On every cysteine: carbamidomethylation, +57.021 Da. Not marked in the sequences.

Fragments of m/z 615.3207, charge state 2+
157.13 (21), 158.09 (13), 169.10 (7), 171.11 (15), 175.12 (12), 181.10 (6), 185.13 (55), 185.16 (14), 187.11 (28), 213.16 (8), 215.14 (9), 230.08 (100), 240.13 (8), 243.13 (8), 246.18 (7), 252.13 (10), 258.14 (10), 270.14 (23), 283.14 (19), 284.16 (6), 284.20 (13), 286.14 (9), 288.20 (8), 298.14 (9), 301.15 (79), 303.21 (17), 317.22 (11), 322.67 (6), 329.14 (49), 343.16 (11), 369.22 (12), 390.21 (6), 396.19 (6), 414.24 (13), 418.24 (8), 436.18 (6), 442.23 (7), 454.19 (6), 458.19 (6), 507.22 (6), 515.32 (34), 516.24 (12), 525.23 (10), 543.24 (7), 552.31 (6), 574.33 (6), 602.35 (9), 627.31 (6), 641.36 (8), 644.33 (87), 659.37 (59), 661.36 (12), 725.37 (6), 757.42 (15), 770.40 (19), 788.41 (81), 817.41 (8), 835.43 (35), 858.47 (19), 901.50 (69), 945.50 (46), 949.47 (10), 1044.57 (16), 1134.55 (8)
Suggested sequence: GGDVIEGSPTAVK
Confidence: 0.99
PTMs: none
Chemical formula: C52H88N14O20
Theoretical neutral mass: 1228.6299 Da
Precursor mass error: -2.5 ppm
Share of listed intensity explained: 47%
From protein: Transporter, Tim44 family (SPO3886, Q5LLN6)
Position in protein: 180-192
Explained peaks: b3 (230.08), y8 (788.41), a4 (301.15), y9 (901.50), y7 (659.37), b4 (329.14), y5 (515.32), internal PTA (270.14), y8-H2O (770.40), y3 (317.22), internal GSPT (343.16), internal PTA-H2O (252.13), internal SPT (286.14), y6 (602.35), y7-H2O (641.36), y2 (246.18), b5 (442.23)
Apparently also in the isolation window: LAVSTLPEDRK, 2+, precursor 614.85. Ions: b2 (185.13), b3 (284.20), y2 (303.21), y3 (418.24), y5 (644.33), y6 (757.42), y7 (858.47), y8 (945.50), y9 (1044.57)

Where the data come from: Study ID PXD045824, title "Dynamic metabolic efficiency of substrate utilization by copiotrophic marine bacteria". Species listed for the study: Alteromonas macleodii and Ruegeria pomeroyi DSS-3. Sample conditions: strain: DSS-3; material: cells; medium: acetate. Cleaved with trypsin. Measurements were performed with Orbitrap Fusion as the instrument.